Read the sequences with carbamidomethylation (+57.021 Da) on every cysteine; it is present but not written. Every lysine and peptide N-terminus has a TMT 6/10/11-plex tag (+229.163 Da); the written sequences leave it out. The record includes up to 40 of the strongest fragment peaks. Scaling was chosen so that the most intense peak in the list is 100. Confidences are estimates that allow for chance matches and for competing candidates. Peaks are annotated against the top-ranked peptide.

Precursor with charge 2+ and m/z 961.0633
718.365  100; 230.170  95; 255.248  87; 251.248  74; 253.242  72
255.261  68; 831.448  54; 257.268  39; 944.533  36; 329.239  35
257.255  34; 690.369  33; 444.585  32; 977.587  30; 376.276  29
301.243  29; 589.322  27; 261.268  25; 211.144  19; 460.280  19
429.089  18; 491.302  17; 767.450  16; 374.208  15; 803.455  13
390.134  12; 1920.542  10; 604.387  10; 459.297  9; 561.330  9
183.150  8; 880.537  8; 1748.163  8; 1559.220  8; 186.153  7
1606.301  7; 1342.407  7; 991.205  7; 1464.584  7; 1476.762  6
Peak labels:
  376.276 y1
  491.302 y2
  604.387 y3
  767.450 y4
  880.537 y5
  977.587 y6
  329.239 b1
  460.280 b2
  589.322 b3
  718.365 b4
  831.448 b5
  944.533 b6
  301.243 a1
  561.330 a3
  690.369 a4
  803.455 a5
  374.208 int PIY
  390.134 int MEE
  230.170 whole tag
Top hit: VMEELLPIYIDK
Confidence in the match: secure
Modifications: only the fixed ones
Formula: C84[13C]8H151N15[15N]2O24S
Matched intensity: 51%
Cleavages seen: 11 of 11
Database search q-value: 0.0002
Observed mass: 1920.112 Da
Residues the ladder does not order: none

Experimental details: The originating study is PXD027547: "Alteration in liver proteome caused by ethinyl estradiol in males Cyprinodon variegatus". The sample originates from Cyprinodon variegatus. Sample conditions: run type: fraction series; material: liver; sex: male; TMT mix: 5 ethinyl estradiol 100 ng/L pools and 5 solvent control (DMSO) pools; time: 7 days exposure. Proteolytic enzyme: trypsin. Instrument = LTQ Orbitrap Elite.